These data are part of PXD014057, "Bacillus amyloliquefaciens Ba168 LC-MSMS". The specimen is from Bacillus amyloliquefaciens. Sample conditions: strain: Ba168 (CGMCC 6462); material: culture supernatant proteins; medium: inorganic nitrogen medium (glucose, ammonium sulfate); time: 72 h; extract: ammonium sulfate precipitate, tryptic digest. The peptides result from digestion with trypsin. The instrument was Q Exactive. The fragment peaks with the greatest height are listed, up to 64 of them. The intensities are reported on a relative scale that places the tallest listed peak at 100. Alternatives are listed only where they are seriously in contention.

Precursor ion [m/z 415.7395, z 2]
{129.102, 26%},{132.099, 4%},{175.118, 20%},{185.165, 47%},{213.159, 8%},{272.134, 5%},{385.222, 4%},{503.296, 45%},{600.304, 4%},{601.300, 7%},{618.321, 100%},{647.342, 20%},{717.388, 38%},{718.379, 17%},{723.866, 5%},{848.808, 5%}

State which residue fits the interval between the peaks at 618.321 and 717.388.
Difference 99.067, in line with valine (V) (residue mass 99.068).

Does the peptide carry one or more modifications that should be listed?
No, none to report.

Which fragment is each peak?
y1 +R	175.118
y4 +TLN	503.296
y5 +D	618.321
y6 +V	717.388
b2 +IV	213.159
y2-NH3	272.134
y3-NH3	385.222
y5-H2O	600.304
y5-NH3	601.300
a2	185.165

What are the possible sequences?
1. IVDTLNR (prob. 0.99)